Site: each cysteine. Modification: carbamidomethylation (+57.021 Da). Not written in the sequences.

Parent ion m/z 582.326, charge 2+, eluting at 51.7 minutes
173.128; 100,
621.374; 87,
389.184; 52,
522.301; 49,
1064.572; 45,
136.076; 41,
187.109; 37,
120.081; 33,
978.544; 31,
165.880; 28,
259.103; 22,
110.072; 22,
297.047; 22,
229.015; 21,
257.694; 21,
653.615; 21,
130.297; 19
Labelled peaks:
- 522.301: y4
- 621.374: y5 +V
- 1064.572: y9
- 187.109: b2 +VS
- 136.076: Imm-Y
Top hit: VSDQLVYLAR
Chance of being right: 90%
Calculated monoisotopic mass: 1162.6346 Da
Matched intensity: 40%
Cleavages seen: 4 of 9

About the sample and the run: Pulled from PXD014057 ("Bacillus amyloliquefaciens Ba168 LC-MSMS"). In terms of species, the sample is from Bacillus amyloliquefaciens. Culture supernatant proteins precipitated with ammonium sulfate, FASP digestion with trypsin, C18 desalting; nanoLC-MS/MS on C18 (60 min gradient) with Q Exactive, positive mode, data-dependent top10 HCD. Digestion protease: trypsin. These spectra were measured on Q Exactive.